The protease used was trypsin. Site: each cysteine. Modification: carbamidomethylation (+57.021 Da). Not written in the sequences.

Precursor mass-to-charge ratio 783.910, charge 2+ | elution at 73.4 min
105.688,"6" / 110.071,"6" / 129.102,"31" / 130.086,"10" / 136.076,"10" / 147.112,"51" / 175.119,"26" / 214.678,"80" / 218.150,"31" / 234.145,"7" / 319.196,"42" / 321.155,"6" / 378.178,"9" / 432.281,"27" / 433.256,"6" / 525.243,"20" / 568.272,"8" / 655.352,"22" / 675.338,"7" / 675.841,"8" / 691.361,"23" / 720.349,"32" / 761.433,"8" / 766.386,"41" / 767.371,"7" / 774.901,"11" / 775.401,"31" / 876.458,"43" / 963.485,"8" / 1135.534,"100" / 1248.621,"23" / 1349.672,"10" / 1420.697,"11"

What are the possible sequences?
RYITNLDSGDITAK (very strong, 99%)

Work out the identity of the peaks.
129.102 y1-H2O; 130.086 y1-NH3; 136.076 immonium Y; 147.112 y1; 218.150 y2; 319.196 y3; 432.281 y4; 433.256 b3; 568.272 b10++; 675.338 b12++; 675.841 b12++ isotope; 691.361 y7; 761.433 b6; 774.901 parent-H2O++; 775.401 parent-NH3++; 876.458 b7; 963.485 b8; 1135.534 b10; 1248.621 b11; 1349.672 b12; 1420.697 b13

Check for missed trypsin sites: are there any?
1: after R1.

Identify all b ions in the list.
b3, b6, b7, b8, b10, b11, b12 and b13.

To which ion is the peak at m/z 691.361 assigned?
At m/z 691.361: y7, corresponding to the last 7 residues (SGDITAK), charge 1+.

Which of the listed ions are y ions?
y1, y2, y3, y4 and y7.